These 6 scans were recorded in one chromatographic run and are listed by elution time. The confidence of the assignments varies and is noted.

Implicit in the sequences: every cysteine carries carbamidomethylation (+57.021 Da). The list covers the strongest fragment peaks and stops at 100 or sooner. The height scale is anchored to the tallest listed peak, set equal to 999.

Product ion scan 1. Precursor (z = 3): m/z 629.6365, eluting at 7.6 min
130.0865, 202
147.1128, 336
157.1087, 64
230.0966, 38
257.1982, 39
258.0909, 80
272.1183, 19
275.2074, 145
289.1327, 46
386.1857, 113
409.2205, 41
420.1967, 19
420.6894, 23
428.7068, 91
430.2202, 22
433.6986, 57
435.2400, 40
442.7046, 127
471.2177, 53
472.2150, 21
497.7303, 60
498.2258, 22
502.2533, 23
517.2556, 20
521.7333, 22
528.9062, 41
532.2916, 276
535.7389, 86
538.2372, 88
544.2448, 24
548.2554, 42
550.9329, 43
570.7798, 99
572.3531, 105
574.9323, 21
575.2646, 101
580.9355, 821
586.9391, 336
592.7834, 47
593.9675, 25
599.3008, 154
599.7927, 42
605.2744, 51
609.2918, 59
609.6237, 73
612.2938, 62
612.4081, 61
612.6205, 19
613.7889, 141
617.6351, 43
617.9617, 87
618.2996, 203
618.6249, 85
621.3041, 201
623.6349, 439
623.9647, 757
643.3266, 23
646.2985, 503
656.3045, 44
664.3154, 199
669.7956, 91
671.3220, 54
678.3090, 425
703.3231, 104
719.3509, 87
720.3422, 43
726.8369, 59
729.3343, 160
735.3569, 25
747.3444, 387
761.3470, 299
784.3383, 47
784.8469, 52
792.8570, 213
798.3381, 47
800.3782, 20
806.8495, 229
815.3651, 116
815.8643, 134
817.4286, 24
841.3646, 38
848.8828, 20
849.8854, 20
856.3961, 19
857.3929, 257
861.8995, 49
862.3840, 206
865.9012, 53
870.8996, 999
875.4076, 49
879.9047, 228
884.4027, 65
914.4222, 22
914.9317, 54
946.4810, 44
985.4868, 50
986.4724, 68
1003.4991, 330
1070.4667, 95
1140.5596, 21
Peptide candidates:
* RCLSETHGEREPCKK 99%
Mods: only the fixed ones
Bonds covered: 13 of 14
From protein: E3 SUMO-protein ligase CBX4 (CBX4, O00257)
Order taken from the database: C2-L3
Identified fragments: 147.1128 = y1, 275.2074 = y2, 435.2400 = y3, 532.2916 = y4, 817.4286 = y6, 409.2205 = y6^2, 946.4810 = y7, 1003.4991 = y8, 502.2533 = y8^2, 1140.5596 = y9, 570.7798 = y9^2, 621.3041 = y10^2, 865.9012 = y14^2, 430.2202 = b3, 517.2556 = b4, 646.2985 = b5, 747.3444 = b6, 884.4027 = b7, 442.7046 = b7^2, 471.2177 = b8^2, 1070.4667 = b9, 535.7389 = b9^2, 613.7889 = b10^2, 678.3090 = b11^2, 726.8369 = b12^2, 806.8495 = b13^2, 870.8996 = b14^2, 130.0865 = y1-17, 257.1982 = y2-18, 643.3266 = y5-18, 985.4868 = y8-18, 986.4724 = y8-17, 720.3422 = y12-18^2, 857.3929 = y14-17^2, 433.6986 = b7-18^2, 605.2744 = b10-17^2, 669.7956 = b11-17^2, 798.3381 = b13-17^2, 861.8995 = b14-18^2, 862.3840 = b14-17^2, 618.2996 = a5, 719.3509 = a6, 623.6349 = parent-18^3, 623.9647 = parent-17^3, 230.0966 = int PC-28, 258.0909 = int PC, 289.1327 = int CK, 386.1857 = int PCK, 472.2150 = int GERE

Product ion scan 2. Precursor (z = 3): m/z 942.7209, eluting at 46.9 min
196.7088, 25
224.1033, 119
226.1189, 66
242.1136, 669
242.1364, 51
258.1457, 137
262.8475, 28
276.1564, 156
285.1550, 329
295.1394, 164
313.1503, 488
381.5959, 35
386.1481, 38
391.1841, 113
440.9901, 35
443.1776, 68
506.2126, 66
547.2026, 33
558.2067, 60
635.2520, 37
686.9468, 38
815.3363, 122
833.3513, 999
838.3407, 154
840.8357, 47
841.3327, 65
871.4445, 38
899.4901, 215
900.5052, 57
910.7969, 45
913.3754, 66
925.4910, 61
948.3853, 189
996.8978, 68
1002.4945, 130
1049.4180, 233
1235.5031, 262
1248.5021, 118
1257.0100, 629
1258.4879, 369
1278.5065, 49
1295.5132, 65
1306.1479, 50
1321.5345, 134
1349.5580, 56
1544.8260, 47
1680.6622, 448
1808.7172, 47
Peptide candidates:
* SPGAPCQECSRCSLWTDPTEDDEK selected as M+1 90%
Mods: only the fixed ones
Bonds covered: 11 of 23
From protein: E3 ubiquitin-protein ligase RNF216 (RNF216, Q9NWF9)
Order taken from the database: P2-G3, P5-L14, P18-T19, E23-K24
Identified fragments: 276.1564 = y2, 391.1841 = y3, 506.2126 = y4, 635.2520 = y5, 833.3513 = y7, 948.3853 = y8, 1049.4180 = y9, 1235.5031 = y10, 1257.0100 = y20^2, 913.3754 = y23^3, 242.1136 = b3, 313.1503 = b4, 996.8978 = b17^2, 258.1457 = y2-18, 815.3363 = y7-18, 1248.5021 = y20-17^2, 224.1033 = b3-18, 295.1394 = b4-18, 285.1550 = a4, 226.1189 = int PGA, 386.1481 = int PCQ, 443.1776 = int DPTE, 558.2067 = int PTEDD

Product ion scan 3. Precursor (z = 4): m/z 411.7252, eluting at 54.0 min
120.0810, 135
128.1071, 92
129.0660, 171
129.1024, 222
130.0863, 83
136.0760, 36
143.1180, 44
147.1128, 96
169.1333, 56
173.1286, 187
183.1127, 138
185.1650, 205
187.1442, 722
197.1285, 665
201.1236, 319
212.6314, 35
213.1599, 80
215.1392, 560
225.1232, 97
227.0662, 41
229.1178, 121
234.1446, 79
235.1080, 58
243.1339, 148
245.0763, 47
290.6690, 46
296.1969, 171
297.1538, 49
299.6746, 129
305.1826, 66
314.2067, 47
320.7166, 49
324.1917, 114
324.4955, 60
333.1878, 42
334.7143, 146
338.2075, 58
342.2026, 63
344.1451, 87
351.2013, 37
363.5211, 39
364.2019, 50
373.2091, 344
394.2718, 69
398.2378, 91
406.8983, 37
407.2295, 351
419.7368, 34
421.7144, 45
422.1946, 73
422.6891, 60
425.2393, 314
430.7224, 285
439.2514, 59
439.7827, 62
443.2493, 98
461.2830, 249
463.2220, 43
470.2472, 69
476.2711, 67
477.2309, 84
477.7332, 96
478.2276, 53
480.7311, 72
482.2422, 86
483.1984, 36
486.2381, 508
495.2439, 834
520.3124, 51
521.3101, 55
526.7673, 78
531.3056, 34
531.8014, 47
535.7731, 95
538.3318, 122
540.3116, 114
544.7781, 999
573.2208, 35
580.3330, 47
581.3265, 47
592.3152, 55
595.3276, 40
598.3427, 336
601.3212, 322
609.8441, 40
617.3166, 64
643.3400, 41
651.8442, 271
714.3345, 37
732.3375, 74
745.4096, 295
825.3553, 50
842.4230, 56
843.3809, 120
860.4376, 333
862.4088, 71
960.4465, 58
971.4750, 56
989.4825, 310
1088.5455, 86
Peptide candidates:
* EIVTLVEDFHRASK 99%
Mods: none
Bonds covered: 12 of 13
From protein: Zinc finger protein 174 (ZNF174, Q15697)
Order taken from the database: E1-I2
Identified fragments: 147.1128 = y1, 234.1446 = y2, 305.1826 = y3, 461.2830 = y4, 598.3427 = y5, 299.6746 = y5^2, 745.4096 = y6, 373.2091 = y6^2, 860.4376 = y7, 430.7224 = y7^2, 989.4825 = y8, 495.2439 = y8^2, 1088.5455 = y9, 544.7781 = y9^2, 363.5211 = y9^3, 601.3212 = y10^2, 651.8442 = y11^2, 243.1339 = b2, 342.2026 = b3, 443.2493 = b4, 129.1024 = y1-18, 130.0863 = y1-17, 580.3330 = y5-18, 290.6690 = y5-18^2, 364.2019 = y6-18^2, 842.4230 = y7-18, 421.7144 = y7-18^2, 971.4750 = y8-18, 486.2381 = y8-18^2, 535.7731 = y9-18^2, 592.3152 = y10-18^2, 225.1232 = b2-18, 324.1917 = b3-18, 425.2393 = b4-18, 215.1392 = a2, 314.2067 = a3, 173.1286 = int VT-28, 183.1127 = int VT-18, 185.1650 = int IV-28, 201.1236 = int VT, 213.1599 = int IV, 227.0662 = int ED-18, 229.1178 = int VE, 245.0763 = int ED, 344.1451 = int VED, 120.0810 = imm. F

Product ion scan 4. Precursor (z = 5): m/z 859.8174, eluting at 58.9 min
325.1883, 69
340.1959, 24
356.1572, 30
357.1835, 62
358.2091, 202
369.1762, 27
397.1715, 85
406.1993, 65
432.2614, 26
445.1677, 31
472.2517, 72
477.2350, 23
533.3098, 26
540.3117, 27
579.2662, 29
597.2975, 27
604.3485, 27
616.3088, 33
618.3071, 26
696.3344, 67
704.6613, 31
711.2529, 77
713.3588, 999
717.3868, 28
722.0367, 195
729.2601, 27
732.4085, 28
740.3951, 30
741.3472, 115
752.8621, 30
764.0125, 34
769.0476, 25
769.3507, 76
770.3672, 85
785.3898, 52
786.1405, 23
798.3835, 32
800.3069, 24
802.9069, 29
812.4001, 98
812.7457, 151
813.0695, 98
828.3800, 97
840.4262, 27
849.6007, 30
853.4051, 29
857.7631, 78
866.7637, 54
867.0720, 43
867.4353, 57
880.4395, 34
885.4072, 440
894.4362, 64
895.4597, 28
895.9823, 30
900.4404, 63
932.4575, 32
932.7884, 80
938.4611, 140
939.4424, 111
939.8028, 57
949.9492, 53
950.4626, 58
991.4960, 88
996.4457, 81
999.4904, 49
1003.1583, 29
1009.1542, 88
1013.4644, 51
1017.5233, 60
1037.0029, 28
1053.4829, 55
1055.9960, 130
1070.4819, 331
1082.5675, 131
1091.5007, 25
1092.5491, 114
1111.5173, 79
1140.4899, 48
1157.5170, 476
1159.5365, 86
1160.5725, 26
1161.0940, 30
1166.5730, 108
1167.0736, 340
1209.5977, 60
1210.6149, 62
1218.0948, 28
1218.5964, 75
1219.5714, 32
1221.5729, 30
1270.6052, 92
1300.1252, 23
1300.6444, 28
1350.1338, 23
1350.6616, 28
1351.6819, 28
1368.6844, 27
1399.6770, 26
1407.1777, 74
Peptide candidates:
* IEYAKPTRLN(+0.98)VFKNDQDTWDYTNPNLSGQGDPGSNPNK 45%
* IEYAKPTRLNVFKN(+0.98)DQDTWDYTNPNLSGQGDPGSNPNK 20%
* IEYAKPTRLNVFKNDQDTWDYTNPNLSGQGDPGSNPNK selected as M+1 20%
From protein: Heterogeneous nuclear ribonucleoprotein L (HNRNPL, P14866)
Identified fragments, assuming the first: 358.2091 = y3, 472.2517 = y4, 616.3088 = y6, 713.3588 = y7, 357.1835 = y7^2, 828.3800 = y8, 885.4072 = y9, 1013.4644 = y10, 1070.4819 = y11, 1157.5170 = y12, 579.2662 = y12^2, 1270.6052 = y13, 741.3472 = y15^2, 798.3835 = y16^2, 406.1993 = b3, 477.2350 = b4, 717.3868 = b12^2, 895.9823 = b15^2, 1017.5233 = b17^2, 1161.0940 = b19^2, 1218.5964 = b20^2, 812.7457 = b20^3, 1300.1252 = b21^2, 867.0720 = b21^3, 1350.6616 = b22^2, 1009.1542 = b25^3, 340.1959 = y3-18, 696.3344 = y7-17, 996.4457 = y10-17, 1140.4899 = y12-17, 1209.5977 = b20-18^2, 325.1883 = int PNL, 356.1572 = int PGSN, 597.2975 = int PNLSGQ

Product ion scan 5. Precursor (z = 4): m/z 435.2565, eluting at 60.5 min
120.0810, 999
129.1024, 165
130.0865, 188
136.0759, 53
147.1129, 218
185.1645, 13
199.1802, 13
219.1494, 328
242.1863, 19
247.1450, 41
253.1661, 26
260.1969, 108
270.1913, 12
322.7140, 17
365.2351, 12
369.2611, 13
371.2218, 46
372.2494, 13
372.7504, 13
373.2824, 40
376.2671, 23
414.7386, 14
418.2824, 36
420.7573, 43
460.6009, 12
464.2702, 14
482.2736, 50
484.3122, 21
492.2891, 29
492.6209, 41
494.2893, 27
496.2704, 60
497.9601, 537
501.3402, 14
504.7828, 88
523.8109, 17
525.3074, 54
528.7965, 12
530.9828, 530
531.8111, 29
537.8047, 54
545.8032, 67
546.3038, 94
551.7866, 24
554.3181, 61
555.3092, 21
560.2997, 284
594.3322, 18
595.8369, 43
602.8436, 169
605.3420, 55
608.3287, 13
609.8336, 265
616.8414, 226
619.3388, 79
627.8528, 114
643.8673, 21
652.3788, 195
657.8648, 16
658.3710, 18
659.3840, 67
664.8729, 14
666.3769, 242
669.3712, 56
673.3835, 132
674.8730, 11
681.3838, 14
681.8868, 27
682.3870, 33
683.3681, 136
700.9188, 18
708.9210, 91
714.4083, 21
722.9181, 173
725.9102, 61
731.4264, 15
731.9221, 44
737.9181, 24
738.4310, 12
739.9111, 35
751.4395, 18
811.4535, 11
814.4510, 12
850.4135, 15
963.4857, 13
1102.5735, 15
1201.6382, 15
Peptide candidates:
* FVLRISRDSYQLLK 99%
Mods: none
Bonds covered: 8 of 13
From protein: Transcription initiation factor TFIID subunit 5 (TAF5, Q15542)
Order taken from the database: L3-D8
Identified fragments: 147.1129 = y1, 260.1969 = y2, 373.2824 = y3, 501.3402 = y4, 751.4395 = y6, 497.9601 = y12^3, 530.9828 = y13^3, 247.1450 = b2, 494.2893 = b8^2, 537.8047 = b9^2, 619.3388 = b10^2, 683.3681 = b11^2, 739.9111 = b12^2, 129.1024 = y1-18, 130.0865 = y1-17, 242.1863 = y2-18, 484.3122 = y4-17, 602.8436 = y10-18^2, 681.3838 = y11-17^2, 737.9181 = y12-17^2, 528.7965 = b9-18^2, 219.1494 = a2, 270.1913 = int LR, 369.2611 = int VLR, 120.0810 = imm. F, 136.0759 = imm. Y

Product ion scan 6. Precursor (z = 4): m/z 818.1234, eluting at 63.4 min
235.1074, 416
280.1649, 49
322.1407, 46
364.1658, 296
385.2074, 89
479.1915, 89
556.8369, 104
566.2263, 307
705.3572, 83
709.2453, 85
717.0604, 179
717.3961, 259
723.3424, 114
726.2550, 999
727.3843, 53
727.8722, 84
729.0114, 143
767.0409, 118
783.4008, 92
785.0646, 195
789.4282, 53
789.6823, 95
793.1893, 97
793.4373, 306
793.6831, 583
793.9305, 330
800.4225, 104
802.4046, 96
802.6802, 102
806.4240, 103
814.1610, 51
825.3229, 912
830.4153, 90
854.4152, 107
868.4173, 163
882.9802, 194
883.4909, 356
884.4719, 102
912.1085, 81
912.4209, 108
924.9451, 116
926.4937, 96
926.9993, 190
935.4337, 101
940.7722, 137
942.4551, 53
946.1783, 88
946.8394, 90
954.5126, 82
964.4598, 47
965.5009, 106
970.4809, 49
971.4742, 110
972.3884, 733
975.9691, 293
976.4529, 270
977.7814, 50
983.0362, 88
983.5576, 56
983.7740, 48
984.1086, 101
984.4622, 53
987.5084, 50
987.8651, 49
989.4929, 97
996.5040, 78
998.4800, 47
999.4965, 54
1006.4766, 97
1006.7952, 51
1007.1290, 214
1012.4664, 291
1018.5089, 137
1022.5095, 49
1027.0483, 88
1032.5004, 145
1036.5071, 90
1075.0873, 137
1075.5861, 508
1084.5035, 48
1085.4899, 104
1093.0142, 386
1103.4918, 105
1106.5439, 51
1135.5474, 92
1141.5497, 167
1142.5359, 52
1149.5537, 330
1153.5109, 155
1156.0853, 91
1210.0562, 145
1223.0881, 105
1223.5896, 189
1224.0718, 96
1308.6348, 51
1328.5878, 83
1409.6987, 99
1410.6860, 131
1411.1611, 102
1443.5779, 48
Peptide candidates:
* SFSQSSNLITHVRTHMDENLFVCSDCGK 99%
Mods: only the fixed ones
Bonds covered: 14 of 27
From protein: Zinc finger protein 629 (ZNF629, Q9UEG4)
Order taken from the database: S1-F2, S5-L8, T10-M16, E18-N19, C26-K28
Identified fragments: 364.1658 = y3, 479.1915 = y4, 566.2263 = y5, 726.2550 = y6, 825.3229 = y7, 972.3884 = y8, 1085.4899 = y9, 1443.5779 = y12, 1153.5109 = y19^2, 1210.0562 = y20^2, 940.7722 = y24^3, 1012.4664 = y26^3, 235.1074 = b2, 322.1407 = b3, 971.4742 = b17^2, 1093.0142 = b19^2, 729.0114 = b19^3, 1149.5537 = b20^2, 1223.0881 = b21^2, 1084.5035 = b19-17^2, 1223.5896 = b21^2+i

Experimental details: Species of origin: Homo sapiens. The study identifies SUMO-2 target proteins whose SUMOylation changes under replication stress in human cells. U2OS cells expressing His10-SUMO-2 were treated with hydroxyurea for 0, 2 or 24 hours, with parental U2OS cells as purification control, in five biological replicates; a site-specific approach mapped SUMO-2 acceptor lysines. Sample details: strain: U2OS; treatment: hydroxyurea; time: 24 h; extract: His10-SUMO-2 conjugate purification (denaturing). Digest: trypsin. MS/MS fragmentation: HCD.